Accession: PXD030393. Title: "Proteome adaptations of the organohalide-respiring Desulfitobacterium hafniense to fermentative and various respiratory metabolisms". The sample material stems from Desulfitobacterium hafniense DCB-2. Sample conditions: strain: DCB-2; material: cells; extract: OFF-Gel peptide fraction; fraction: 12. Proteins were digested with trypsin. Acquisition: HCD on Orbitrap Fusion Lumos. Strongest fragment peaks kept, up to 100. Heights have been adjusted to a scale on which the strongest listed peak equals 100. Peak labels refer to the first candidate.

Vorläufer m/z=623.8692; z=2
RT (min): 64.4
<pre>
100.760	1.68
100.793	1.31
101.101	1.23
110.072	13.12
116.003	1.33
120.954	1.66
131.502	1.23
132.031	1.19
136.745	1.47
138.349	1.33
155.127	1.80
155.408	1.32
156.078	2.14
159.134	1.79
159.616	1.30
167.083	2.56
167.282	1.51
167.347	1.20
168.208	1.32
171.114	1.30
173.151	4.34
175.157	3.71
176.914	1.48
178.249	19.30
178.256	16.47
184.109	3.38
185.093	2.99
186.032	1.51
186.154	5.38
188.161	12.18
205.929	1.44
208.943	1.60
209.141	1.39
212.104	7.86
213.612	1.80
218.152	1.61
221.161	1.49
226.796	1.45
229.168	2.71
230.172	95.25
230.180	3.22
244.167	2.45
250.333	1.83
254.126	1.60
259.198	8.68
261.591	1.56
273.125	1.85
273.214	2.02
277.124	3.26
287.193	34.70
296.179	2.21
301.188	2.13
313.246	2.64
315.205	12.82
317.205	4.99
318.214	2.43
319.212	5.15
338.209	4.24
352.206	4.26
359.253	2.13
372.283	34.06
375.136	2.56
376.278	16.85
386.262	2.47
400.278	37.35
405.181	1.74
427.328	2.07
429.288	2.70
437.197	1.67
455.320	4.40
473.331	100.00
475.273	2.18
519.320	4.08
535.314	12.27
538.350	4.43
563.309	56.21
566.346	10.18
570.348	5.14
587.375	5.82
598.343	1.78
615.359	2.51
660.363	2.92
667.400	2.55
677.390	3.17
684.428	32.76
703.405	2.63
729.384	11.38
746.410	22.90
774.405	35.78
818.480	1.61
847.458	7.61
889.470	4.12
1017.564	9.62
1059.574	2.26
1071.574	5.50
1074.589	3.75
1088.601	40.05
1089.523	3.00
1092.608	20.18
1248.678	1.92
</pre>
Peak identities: y_1 +K(tmt) (376.278), y_2 +P (473.331), y_3 +N (587.375), y_4 +P (684.428), y_5 +M(diox) (847.458), b_1 +(tmt)-G (287.193), b_2 +L (400.278), b_3 +M(diox) (563.309), b_4 +P (660.363), b_5 +N (774.405), y_1-NH3 (359.253), y_2-H2O (455.320), y_3-NH3 (570.348), y_4-NH3 (667.400), a_1 (259.198), a_2 (372.283), a_3 (535.314), a_5 (746.410), parent-NH3^2+ (615.359), PN-CO internal (184.109), PN internal (212.104), LM(diox) internal (277.124), M(diox)PN internal (375.136), intact tag (230.172)
Likeliest peptide: (tmt)-GLM(diox)PNPK(tmt)
Estimated probability: 90%
Modified residues: a TMT 6/10/11-plex tag on the N-terminus, dioxidation on M3 and a TMT 6/10/11-plex tag on K7
Bonds covered: 6 of 6
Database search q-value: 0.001
Taxon: Desulfitobacterium hafniense
Residues the ladder does not order: none